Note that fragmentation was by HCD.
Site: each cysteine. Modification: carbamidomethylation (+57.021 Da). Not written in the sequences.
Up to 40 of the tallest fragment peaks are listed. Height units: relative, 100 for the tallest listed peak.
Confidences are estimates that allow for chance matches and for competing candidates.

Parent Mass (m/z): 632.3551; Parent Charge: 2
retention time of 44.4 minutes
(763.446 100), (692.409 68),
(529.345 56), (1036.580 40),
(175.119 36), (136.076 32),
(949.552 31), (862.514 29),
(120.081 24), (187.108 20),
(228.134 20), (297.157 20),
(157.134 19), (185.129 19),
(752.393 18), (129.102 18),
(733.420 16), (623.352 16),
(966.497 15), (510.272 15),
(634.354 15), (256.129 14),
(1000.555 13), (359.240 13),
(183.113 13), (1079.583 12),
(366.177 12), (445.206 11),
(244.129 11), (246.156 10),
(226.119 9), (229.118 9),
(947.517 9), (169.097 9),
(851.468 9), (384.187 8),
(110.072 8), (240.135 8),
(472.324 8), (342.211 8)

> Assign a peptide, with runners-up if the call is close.
AGVSSVAYGLLAR (confidence 0.99)

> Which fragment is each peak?
immonium Y = 136.076 | internal LA-CO = 157.134 | internal VS-H2O = 169.097 | y1 = 175.119 | internal LA = 185.129 | internal VS = 187.108 | internal GVS-H2O = 226.119 | b3 = 228.134 | internal GVS = 244.129 | y2 = 246.156 | b4-H2O = 297.157 | y3-NH3 = 342.211 | y3 = 359.240 | b5-H2O = 384.187 | y4 = 472.324 | y5 = 529.345 | prec-H2O^2+ = 623.352 | y6 = 692.409 | y7 = 763.446 | y8 = 862.514 | y9 = 949.552 | b11-H2O = 1000.555 | y10 = 1036.580

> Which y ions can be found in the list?
y1, y2, y3, y4, y5, y6, y7, y8, y9 and y10.

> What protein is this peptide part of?
Glutaryl-CoA dehydrogenase, mitochondrial (GCDH, Q92947), residues 116 to 128.

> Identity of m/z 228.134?
m/z 228.134: b3, the first 3 residues (AGV), charge 1+.